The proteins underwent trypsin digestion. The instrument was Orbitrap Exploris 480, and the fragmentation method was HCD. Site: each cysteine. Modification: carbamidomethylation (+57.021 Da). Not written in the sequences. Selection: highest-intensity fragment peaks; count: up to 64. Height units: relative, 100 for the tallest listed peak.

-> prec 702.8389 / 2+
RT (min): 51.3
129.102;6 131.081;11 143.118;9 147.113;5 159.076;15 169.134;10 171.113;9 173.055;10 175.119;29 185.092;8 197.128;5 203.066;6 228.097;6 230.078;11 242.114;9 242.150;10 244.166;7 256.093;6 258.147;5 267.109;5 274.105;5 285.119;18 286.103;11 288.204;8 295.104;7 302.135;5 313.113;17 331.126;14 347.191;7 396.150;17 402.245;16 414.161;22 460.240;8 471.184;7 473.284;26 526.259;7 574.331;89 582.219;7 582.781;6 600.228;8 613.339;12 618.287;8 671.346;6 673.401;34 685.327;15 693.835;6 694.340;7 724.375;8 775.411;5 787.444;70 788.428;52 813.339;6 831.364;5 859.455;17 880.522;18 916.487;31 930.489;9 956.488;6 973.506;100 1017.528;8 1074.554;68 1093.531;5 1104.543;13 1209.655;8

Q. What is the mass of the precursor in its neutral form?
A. M = (m/z − 1.00728) × 2 = 1403.663 Da.

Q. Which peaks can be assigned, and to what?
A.
* 175.119 = y1
* 288.204 = y2
* 402.245 = y3
* 473.284 = y4
* 574.331 = y5
* 673.401 = y6
* 787.444 = y7
* 916.487 = y8
* 973.506 = y9
* 1074.554 = y10
* 173.055 = b2
* 230.078 = b3
* 331.126 = b4
* 956.488 = y9-NH3
* 313.113 = b4-H2O
* 414.161 = b5-H2O
* 471.184 = b6-H2O
* 600.228 = b7-H2O
* 813.339 = b9-H2O
* 693.835 = precursor-H2O^2
* 131.081 = GT-CO internal
* 159.076 = GT internal
* 256.093 = DGT-H2O internal
* 274.105 = DGT internal
* 694.340 = precursor-H2O^2 M+1

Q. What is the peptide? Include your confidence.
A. GDGTTGENVTANIR (confidence 99%)
Looks chimeric with: SDVSSAAPESTGIGK (2+, m/z 703.34): y1 147.113, b2 203.066, b3 302.135, y9 859.455, y10 930.489, y11 1017.528